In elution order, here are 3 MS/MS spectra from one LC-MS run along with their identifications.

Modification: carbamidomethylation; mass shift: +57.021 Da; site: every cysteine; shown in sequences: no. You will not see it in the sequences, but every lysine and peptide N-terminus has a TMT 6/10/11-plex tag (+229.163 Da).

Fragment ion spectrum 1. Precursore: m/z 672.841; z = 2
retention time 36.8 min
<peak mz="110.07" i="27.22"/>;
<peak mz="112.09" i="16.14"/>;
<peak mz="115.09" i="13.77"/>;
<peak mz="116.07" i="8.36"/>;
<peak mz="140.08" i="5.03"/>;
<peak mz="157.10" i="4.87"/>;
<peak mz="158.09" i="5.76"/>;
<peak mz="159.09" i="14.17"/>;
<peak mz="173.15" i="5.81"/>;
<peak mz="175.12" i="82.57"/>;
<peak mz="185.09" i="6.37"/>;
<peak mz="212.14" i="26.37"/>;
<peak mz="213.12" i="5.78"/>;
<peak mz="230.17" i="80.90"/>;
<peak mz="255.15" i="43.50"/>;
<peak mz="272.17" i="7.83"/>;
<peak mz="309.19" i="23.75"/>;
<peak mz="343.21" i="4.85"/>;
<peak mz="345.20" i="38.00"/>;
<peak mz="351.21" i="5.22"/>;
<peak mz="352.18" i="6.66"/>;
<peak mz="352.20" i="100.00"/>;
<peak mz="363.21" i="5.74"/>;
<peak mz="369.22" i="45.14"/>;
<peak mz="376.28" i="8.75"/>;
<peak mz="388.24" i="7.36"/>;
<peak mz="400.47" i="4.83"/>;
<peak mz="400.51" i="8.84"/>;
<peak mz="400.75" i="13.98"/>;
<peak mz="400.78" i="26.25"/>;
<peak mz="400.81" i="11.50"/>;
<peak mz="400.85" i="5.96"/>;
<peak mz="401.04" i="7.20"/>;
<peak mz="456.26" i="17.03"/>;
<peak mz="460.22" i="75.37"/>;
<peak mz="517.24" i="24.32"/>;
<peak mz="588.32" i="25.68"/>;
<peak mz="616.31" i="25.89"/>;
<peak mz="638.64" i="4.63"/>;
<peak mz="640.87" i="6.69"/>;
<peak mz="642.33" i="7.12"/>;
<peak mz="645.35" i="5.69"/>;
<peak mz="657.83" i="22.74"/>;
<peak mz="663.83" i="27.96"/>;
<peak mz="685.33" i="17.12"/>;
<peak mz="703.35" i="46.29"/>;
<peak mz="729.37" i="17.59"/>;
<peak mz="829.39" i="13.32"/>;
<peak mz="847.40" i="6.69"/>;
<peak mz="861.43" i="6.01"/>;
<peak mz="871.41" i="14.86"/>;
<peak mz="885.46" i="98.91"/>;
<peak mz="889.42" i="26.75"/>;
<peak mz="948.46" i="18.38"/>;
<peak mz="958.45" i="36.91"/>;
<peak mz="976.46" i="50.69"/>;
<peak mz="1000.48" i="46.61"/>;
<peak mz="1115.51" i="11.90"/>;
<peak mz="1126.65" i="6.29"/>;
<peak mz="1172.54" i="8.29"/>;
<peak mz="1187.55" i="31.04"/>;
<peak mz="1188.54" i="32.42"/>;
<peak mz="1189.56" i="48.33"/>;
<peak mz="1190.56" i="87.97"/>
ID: DDGVSWSPPR
Match probability: 0.99
From protein: Sialidase-1 (Neu1, Q99PW3); Species: Rattus norvegicus; Measured neutral mass: 1343.667 Da
What each peak is:
<peak mz="110.07" i="27.22"/> <unassigned>;
<peak mz="112.09" i="16.14"/> <imm. R-NH3>;
<peak mz="115.09" i="13.77"/> <unassigned>;
<peak mz="116.07" i="8.36"/> <unassigned>;
<peak mz="140.08" i="5.03"/> <unassigned>;
<peak mz="157.10" i="4.87"/> <GV internal>;
<peak mz="158.09" i="5.76"/> <y1-NH3>;
<peak mz="159.09" i="14.17"/> <imm. W>;
<peak mz="173.15" i="5.81"/> <unassigned>;
<peak mz="175.12" i="82.57"/> <y1>;
<peak mz="185.09" i="6.37"/> <SP internal>;
<peak mz="212.14" i="26.37"/> <unassigned>;
<peak mz="213.12" i="5.78"/> <unassigned>;
<peak mz="230.17" i="80.90"/> <cleaved tag>;
<peak mz="255.15" i="43.50"/> <y2-NH3>;
<peak mz="272.17" i="7.83"/> <y2>;
<peak mz="309.19" i="23.75"/> <unassigned>;
<peak mz="343.21" i="4.85"/> <unassigned>;
<peak mz="345.20" i="38.00"/> <b1>;
<peak mz="351.21" i="5.22"/> <y3-H2O>;
<peak mz="352.18" i="6.66"/> <unassigned>;
<peak mz="352.20" i="100.00"/> <y3-NH3>;
<peak mz="363.21" i="5.74"/> <unassigned>;
<peak mz="369.22" i="45.14"/> <y3>;
<peak mz="376.28" i="8.75"/> <unassigned>;
<peak mz="388.24" i="7.36"/> <unassigned>;
<peak mz="400.47" i="4.83"/> <unassigned>;
<peak mz="400.51" i="8.84"/> <unassigned>;
<peak mz="400.75" i="13.98"/> <unassigned>;
<peak mz="400.78" i="26.25"/> <unassigned>;
<peak mz="400.81" i="11.50"/> <unassigned>;
<peak mz="400.85" i="5.96"/> <unassigned>;
<peak mz="401.04" i="7.20"/> <unassigned>;
<peak mz="456.26" i="17.03"/> <y4>;
<peak mz="460.22" i="75.37"/> <b2>;
<peak mz="517.24" i="24.32"/> <b3>;
<peak mz="588.32" i="25.68"/> <a4>;
<peak mz="616.31" i="25.89"/> <b4>;
<peak mz="638.64" i="4.63"/> <unassigned>;
<peak mz="640.87" i="6.69"/> <unassigned>;
<peak mz="642.33" i="7.12"/> <y5>;
<peak mz="645.35" i="5.69"/> <unassigned>;
<peak mz="657.83" i="22.74"/> <unassigned>;
<peak mz="663.83" i="27.96"/> <precursor-H2O++>;
<peak mz="685.33" i="17.12"/> <b5-H2O>;
<peak mz="703.35" i="46.29"/> <b5>;
<peak mz="729.37" i="17.59"/> <y6>;
<peak mz="829.39" i="13.32"/> <unassigned>;
<peak mz="847.40" i="6.69"/> <unassigned>;
<peak mz="861.43" i="6.01"/> <a6>;
<peak mz="871.41" i="14.86"/> <b6-H2O>;
<peak mz="885.46" i="98.91"/> <y8>;
<peak mz="889.42" i="26.75"/> <b6>;
<peak mz="948.46" i="18.38"/> <a7>;
<peak mz="958.45" i="36.91"/> <b7-H2O>;
<peak mz="976.46" i="50.69"/> <b7>;
<peak mz="1000.48" i="46.61"/> <y9>;
<peak mz="1115.51" i="11.90"/> <unassigned>;
<peak mz="1126.65" i="6.29"/> <unassigned>;
<peak mz="1172.54" i="8.29"/> <unassigned>;
<peak mz="1187.55" i="31.04"/> <unassigned>;
<peak mz="1188.54" i="32.42"/> <unassigned>;
<peak mz="1189.56" i="48.33"/> <unassigned>;
<peak mz="1190.56" i="87.97"/> <unassigned>

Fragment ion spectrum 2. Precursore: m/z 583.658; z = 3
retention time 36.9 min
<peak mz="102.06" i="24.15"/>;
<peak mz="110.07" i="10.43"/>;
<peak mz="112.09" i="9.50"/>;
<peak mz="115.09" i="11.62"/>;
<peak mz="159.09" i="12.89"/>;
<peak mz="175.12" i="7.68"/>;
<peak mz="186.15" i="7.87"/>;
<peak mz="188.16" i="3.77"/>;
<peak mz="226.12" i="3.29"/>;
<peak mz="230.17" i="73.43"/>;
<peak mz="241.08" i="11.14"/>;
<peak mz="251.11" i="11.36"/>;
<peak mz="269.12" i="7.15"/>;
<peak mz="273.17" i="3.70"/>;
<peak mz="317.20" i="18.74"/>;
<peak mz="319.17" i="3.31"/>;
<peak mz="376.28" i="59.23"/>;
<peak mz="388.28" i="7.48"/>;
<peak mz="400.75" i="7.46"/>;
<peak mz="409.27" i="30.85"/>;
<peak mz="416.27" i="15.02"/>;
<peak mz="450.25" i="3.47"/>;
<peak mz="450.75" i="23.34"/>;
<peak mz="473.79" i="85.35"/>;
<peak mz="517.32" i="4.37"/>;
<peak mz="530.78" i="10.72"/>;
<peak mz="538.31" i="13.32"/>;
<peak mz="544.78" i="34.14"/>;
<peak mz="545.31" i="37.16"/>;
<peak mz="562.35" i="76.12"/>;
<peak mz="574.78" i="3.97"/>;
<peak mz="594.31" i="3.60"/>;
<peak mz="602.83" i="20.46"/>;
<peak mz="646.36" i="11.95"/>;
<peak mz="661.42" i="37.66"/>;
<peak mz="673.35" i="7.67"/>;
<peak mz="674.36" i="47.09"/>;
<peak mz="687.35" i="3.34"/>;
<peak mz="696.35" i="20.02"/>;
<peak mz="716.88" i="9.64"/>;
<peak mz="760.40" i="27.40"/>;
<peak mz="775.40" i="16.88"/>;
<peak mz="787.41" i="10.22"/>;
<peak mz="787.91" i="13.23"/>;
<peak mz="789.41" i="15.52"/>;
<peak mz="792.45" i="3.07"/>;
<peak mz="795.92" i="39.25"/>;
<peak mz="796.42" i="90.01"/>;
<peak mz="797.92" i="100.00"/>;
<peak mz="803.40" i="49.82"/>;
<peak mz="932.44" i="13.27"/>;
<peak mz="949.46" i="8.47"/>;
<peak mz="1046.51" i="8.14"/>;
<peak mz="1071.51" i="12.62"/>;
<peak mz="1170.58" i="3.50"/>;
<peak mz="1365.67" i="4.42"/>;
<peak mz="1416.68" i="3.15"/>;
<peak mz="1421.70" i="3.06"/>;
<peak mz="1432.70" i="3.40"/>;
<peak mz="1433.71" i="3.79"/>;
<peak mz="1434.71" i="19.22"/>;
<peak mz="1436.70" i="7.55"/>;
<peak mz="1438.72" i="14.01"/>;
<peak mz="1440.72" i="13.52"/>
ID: SVEEEERVWK
Match probability: 0.99
From protein: Ribosome-binding protein 1 (Rrbp1, F1M853); Species: Rattus norvegicus; Measured neutral mass: 1747.952 Da
What each peak is:
<peak mz="102.06" i="24.15"/> <imm. E>;
<peak mz="110.07" i="10.43"/> <unassigned>;
<peak mz="112.09" i="9.50"/> <imm. R-NH3>;
<peak mz="115.09" i="11.62"/> <unassigned>;
<peak mz="159.09" i="12.89"/> <imm. W>;
<peak mz="175.12" i="7.68"/> <unassigned>;
<peak mz="186.15" i="7.87"/> <unassigned>;
<peak mz="188.16" i="3.77"/> <unassigned>;
<peak mz="226.12" i="3.29"/> <unassigned>;
<peak mz="230.17" i="73.43"/> <cleaved tag>;
<peak mz="241.08" i="11.14"/> <unassigned>;
<peak mz="251.11" i="11.36"/> <unassigned>;
<peak mz="269.12" i="7.15"/> <unassigned>;
<peak mz="273.17" i="3.70"/> <y2-NH3++>;
<peak mz="317.20" i="18.74"/> <b1>;
<peak mz="319.17" i="3.31"/> <unassigned>;
<peak mz="376.28" i="59.23"/> <y1>;
<peak mz="388.28" i="7.48"/> <a2>;
<peak mz="400.75" i="7.46"/> <y4-NH3++>;
<peak mz="409.27" i="30.85"/> <y4++>;
<peak mz="416.27" i="15.02"/> <b2>;
<peak mz="450.25" i="3.47"/> <unassigned>;
<peak mz="450.75" i="23.34"/> <unassigned>;
<peak mz="473.79" i="85.35"/> <y5++>;
<peak mz="517.32" i="4.37"/> <a3>;
<peak mz="530.78" i="10.72"/> <unassigned>;
<peak mz="538.31" i="13.32"/> <y6++>;
<peak mz="544.78" i="34.14"/> <b7++>;
<peak mz="545.31" i="37.16"/> <b3>;
<peak mz="562.35" i="76.12"/> <y2>;
<peak mz="574.78" i="3.97"/> <unassigned>;
<peak mz="594.31" i="3.60"/> <b8++>;
<peak mz="602.83" i="20.46"/> <y7++>;
<peak mz="646.36" i="11.95"/> <a4>;
<peak mz="661.42" i="37.66"/> <y3>;
<peak mz="673.35" i="7.67"/> <unassigned>;
<peak mz="674.36" i="47.09"/> <b4>;
<peak mz="687.35" i="3.34"/> <b9++>;
<peak mz="696.35" i="20.02"/> <unassigned>;
<peak mz="716.88" i="9.64"/> <y9++>;
<peak mz="760.40" i="27.40"/> <unassigned>;
<peak mz="775.40" i="16.88"/> <a5>;
<peak mz="787.41" i="10.22"/> <unassigned>;
<peak mz="787.91" i="13.23"/> <unassigned>;
<peak mz="789.41" i="15.52"/> <unassigned>;
<peak mz="792.45" i="3.07"/> <unassigned>;
<peak mz="795.92" i="39.25"/> <unassigned>;
<peak mz="796.42" i="90.01"/> <unassigned>;
<peak mz="797.92" i="100.00"/> <unassigned>;
<peak mz="803.40" i="49.82"/> <b5>;
<peak mz="932.44" i="13.27"/> <b6>;
<peak mz="949.46" i="8.47"/> <unassigned>;
<peak mz="1046.51" i="8.14"/> <unassigned>;
<peak mz="1071.51" i="12.62"/> <b7-NH3>;
<peak mz="1170.58" i="3.50"/> <b8-NH3>;
<peak mz="1365.67" i="4.42"/> <unassigned>;
<peak mz="1416.68" i="3.15"/> <unassigned>;
<peak mz="1421.70" i="3.06"/> <unassigned>;
<peak mz="1432.70" i="3.40"/> <unassigned>;
<peak mz="1433.71" i="3.79"/> <unassigned>;
<peak mz="1434.71" i="19.22"/> <unassigned>;
<peak mz="1436.70" i="7.55"/> <unassigned>;
<peak mz="1438.72" i="14.01"/> <unassigned>;
<peak mz="1440.72" i="13.52"/> <unassigned>

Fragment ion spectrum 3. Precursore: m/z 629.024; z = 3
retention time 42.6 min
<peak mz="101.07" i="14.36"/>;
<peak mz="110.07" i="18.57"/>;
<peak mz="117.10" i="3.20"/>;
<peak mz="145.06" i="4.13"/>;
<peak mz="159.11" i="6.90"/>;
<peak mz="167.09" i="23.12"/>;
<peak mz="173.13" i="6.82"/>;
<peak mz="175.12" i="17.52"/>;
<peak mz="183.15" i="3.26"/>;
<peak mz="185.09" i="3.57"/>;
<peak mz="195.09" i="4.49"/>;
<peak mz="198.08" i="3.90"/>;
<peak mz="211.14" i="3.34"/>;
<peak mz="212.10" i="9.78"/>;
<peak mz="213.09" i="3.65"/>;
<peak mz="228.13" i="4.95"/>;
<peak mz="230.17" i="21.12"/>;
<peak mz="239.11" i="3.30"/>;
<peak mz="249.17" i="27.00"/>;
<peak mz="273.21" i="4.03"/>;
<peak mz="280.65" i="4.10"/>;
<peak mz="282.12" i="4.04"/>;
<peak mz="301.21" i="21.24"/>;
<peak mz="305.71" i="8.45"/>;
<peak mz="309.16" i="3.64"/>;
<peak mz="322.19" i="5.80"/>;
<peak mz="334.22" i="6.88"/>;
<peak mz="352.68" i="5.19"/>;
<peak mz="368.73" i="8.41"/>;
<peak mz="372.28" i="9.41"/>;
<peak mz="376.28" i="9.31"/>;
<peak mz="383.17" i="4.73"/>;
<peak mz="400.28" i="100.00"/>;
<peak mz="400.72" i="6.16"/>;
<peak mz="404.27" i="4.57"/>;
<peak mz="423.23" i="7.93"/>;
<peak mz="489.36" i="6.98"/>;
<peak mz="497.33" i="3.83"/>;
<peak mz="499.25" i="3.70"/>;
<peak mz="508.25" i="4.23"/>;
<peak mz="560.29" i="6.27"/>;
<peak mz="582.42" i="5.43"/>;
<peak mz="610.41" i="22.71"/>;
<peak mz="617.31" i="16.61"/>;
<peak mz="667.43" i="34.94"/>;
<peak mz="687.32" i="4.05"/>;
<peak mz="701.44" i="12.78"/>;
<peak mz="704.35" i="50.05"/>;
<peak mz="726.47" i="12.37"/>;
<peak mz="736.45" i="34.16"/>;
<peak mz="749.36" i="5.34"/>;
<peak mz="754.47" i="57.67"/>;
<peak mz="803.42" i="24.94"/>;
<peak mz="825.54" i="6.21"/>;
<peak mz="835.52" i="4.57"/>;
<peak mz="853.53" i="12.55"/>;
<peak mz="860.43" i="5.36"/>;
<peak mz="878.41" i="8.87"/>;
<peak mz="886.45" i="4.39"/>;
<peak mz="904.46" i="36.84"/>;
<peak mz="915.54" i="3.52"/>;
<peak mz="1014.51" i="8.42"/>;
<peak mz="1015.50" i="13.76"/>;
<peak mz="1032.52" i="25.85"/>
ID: AVPLGSVQTVSGHTFR
Match probability: 0.99
From protein: O-phosphoseryl-tRNA(Sec) selenium transferase (Sepsecs, A6IJH3); Species: Rattus norvegicus; Measured neutral mass: 1884.050 Da
What each peak is:
<peak mz="101.07" i="14.36"/> <imm. Q>;
<peak mz="110.07" i="18.57"/> <imm. H>;
<peak mz="117.10" i="3.20"/> <unassigned>;
<peak mz="145.06" i="4.13"/> <GS internal>;
<peak mz="159.11" i="6.90"/> <unassigned>;
<peak mz="167.09" i="23.12"/> <GH-CO internal>;
<peak mz="173.13" i="6.82"/> <unassigned>;
<peak mz="175.12" i="17.52"/> <y1>;
<peak mz="183.15" i="3.26"/> <PL-CO internal>;
<peak mz="185.09" i="3.57"/> <unassigned>;
<peak mz="195.09" i="4.49"/> <GH internal>;
<peak mz="198.08" i="3.90"/> <unassigned>;
<peak mz="211.14" i="3.34"/> <PL internal>;
<peak mz="212.10" i="9.78"/> <unassigned>;
<peak mz="213.09" i="3.65"/> <unassigned>;
<peak mz="228.13" i="4.95"/> <VQ internal>;
<peak mz="230.17" i="21.12"/> <cleaved tag>;
<peak mz="239.11" i="3.30"/> <HT internal>;
<peak mz="249.17" i="27.00"/> <unassigned>;
<peak mz="273.21" i="4.03"/> <a1>;
<peak mz="280.65" i="4.10"/> <y4++>;
<peak mz="282.12" i="4.04"/> <SGH internal>;
<peak mz="301.21" i="21.24"/> <b1>;
<peak mz="305.71" i="8.45"/> <unassigned>;
<peak mz="309.16" i="3.64"/> <y5++>;
<peak mz="322.19" i="5.80"/> <y2>;
<peak mz="334.22" i="6.88"/> <unassigned>;
<peak mz="352.68" i="5.19"/> <y6++>;
<peak mz="368.73" i="8.41"/> <unassigned>;
<peak mz="372.28" i="9.41"/> <a2>;
<peak mz="376.28" i="9.31"/> <unassigned>;
<peak mz="383.17" i="4.73"/> <SGHT internal>;
<peak mz="400.28" i="100.00"/> <b2>;
<peak mz="400.72" i="6.16"/> <unassigned>;
<peak mz="404.27" i="4.57"/> <unassigned>;
<peak mz="423.23" i="7.93"/> <y3>;
<peak mz="489.36" i="6.98"/> <unassigned>;
<peak mz="497.33" i="3.83"/> <b3>;
<peak mz="499.25" i="3.70"/> <unassigned>;
<peak mz="508.25" i="4.23"/> <y9-NH3++>;
<peak mz="560.29" i="6.27"/> <y4>;
<peak mz="582.42" i="5.43"/> <a4>;
<peak mz="610.41" i="22.71"/> <b4>;
<peak mz="617.31" i="16.61"/> <y5>;
<peak mz="667.43" i="34.94"/> <b5>;
<peak mz="687.32" i="4.05"/> <y6-NH3>;
<peak mz="701.44" i="12.78"/> <unassigned>;
<peak mz="704.35" i="50.05"/> <y6>;
<peak mz="726.47" i="12.37"/> <a6>;
<peak mz="736.45" i="34.16"/> <b6-H2O>;
<peak mz="749.36" i="5.34"/> <unassigned>;
<peak mz="754.47" i="57.67"/> <b6>;
<peak mz="803.42" i="24.94"/> <y7>;
<peak mz="825.54" i="6.21"/> <a7>;
<peak mz="835.52" i="4.57"/> <b7-H2O>;
<peak mz="853.53" i="12.55"/> <b7>;
<peak mz="860.43" i="5.36"/> <unassigned>;
<peak mz="878.41" i="8.87"/> <unassigned>;
<peak mz="886.45" i="4.39"/> <y8-H2O>;
<peak mz="904.46" i="36.84"/> <y8>;
<peak mz="915.54" i="3.52"/> <unassigned>;
<peak mz="1014.51" i="8.42"/> <y9-H2O>;
<peak mz="1015.50" i="13.76"/> <y9-NH3>;
<peak mz="1032.52" i="25.85"/> <y9>

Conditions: Derived from Rattus norvegicus. For digestion, trypsin was used. Fragmentation was carried out by HCD, with Q Exactive as the instrument.